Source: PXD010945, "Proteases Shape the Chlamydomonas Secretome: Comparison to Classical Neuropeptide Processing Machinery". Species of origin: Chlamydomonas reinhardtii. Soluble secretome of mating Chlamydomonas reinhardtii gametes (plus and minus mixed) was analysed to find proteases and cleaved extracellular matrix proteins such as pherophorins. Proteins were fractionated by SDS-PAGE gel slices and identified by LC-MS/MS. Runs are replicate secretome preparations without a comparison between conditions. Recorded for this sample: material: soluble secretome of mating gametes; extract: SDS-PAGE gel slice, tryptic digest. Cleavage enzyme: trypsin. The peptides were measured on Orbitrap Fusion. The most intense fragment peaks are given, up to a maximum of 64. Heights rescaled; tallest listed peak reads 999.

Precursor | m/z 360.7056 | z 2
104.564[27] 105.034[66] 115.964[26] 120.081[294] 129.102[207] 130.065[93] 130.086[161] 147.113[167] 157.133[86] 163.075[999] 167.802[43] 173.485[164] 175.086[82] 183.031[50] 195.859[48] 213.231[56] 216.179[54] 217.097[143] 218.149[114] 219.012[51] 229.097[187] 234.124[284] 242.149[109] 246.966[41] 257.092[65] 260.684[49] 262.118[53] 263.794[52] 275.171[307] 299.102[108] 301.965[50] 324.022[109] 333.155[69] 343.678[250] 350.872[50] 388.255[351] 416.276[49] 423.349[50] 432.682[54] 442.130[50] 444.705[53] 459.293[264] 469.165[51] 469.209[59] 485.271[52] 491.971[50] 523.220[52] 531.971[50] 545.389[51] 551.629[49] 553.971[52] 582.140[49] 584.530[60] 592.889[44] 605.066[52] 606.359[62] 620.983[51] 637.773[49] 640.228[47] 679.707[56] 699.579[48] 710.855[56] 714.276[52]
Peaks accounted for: 388.255 is y4; 275.171 is y3; 120.081 is imm F; 234.124 is a2; 459.293 is y5; 129.102 is y1-H2O; 147.113 is y1; 130.086 is y1-NH3; 218.149 is y2; 242.149 is int AIG; 333.155 is b3; 606.359 is y6; 262.118 is b2
Ranked matches:
#1 NFAIGAK (very strong)
Modified residues: none | Molecular formula: C33H53N9O9 | Precursor mass error: +0.0 ppm | Share of listed intensity explained: 37% | Cleavages seen: 6 of 6 | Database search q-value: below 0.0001 | From protein: Uncharacterized protein (CHLRE_02g101850v5, A8I4R4) | Measured neutral mass: 719.397 Da | Order taken from the database: none